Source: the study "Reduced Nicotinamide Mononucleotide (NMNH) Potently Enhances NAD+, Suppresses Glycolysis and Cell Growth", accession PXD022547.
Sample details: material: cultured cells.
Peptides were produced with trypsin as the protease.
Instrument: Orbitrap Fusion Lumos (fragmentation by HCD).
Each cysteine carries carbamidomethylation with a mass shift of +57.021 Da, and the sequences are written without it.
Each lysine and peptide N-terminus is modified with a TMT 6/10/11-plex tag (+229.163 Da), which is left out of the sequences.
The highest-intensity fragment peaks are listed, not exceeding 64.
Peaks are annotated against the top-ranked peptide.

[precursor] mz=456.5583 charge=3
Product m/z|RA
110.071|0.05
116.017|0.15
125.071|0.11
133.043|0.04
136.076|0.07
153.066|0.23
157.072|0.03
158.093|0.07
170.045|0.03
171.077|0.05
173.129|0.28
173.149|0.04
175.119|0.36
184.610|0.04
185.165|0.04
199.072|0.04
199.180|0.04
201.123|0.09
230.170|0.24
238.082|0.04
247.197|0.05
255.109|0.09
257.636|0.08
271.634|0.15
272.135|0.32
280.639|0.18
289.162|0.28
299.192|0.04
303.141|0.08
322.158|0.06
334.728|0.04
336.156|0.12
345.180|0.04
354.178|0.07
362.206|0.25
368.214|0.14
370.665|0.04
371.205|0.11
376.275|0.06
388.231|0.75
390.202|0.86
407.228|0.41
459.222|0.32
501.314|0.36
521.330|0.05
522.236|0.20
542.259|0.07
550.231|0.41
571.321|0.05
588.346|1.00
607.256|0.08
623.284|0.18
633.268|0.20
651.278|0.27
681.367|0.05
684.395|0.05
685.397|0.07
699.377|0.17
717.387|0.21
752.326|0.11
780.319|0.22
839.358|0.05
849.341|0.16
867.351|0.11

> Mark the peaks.
y1 +R (175.119), y2 +N (289.162), y3 +V (388.231), y4 +L (501.314), y5 +S (588.346), y6 +E (717.387), b1 +C (390.202), b2 +C (550.231), b3 +T (651.278), b4 +E (780.319), b5 +S (867.351), y1-NH3 (158.093), y2-NH3 (272.135), y3-NH3 (371.205), y5-NH3 (571.321), y6-H2O (699.377), b3-H2O (633.268), b5-H2O (849.341), a1 (362.206), a2 (522.236), a3 (623.284), a4 (752.326), a5 (839.358), int. SL-CO (173.129), int. SL (201.123), immonium C(cam) (133.043), tag ion (230.170)

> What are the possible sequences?
CCTESLVNR 0.99

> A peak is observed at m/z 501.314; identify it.
m/z 501.314 is assigned as y4, that is, the last 4 residues (LVNR), charge 1+.

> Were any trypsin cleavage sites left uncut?
None present.

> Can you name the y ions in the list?
y1, y2, y3, y4, y5 and y6.